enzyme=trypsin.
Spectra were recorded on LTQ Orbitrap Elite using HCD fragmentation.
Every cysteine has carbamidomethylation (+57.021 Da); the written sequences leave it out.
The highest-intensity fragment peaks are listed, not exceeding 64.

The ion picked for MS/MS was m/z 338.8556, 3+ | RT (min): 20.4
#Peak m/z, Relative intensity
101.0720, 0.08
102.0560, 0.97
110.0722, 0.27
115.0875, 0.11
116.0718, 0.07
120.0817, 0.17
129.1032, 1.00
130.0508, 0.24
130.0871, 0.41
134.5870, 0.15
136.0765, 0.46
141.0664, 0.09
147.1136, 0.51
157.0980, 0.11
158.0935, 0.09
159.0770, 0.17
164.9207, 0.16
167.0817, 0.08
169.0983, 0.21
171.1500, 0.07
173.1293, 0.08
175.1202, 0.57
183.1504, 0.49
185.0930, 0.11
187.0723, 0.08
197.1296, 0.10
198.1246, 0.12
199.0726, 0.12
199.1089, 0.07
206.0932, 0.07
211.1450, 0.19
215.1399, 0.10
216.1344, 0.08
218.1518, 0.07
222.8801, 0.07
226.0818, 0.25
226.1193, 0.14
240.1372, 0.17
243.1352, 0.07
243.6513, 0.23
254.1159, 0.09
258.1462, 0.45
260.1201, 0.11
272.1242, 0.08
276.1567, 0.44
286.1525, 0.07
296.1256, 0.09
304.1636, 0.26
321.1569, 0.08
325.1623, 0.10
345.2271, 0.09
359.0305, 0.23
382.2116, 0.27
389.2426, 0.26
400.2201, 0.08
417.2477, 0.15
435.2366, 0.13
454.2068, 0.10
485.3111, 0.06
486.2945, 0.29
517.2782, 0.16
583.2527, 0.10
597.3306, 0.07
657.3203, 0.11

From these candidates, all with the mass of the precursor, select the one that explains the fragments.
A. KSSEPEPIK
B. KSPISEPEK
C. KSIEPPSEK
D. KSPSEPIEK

Option D.

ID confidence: 99%
Fragment ions: 129.1032 [y1-H2O], 102.0560 [imm. E], 147.1136 [y1], 258.1462 [y2-H2O], 276.1567 [y2], 130.0871 [y1-NH3], 486.2945 [y4], 382.2116 [b4-H2O], 389.2426 [y3], 243.6513 [y4²⁺], 198.1246 [b2-H2O], 157.0980 [b3²⁺], 254.1159 [int(SPS-H2O)], 216.1344 [b2], 400.2201 [b4], 272.1242 [int(SPS)], 597.3306 [y5-H2O], 199.1089 [b2-NH3]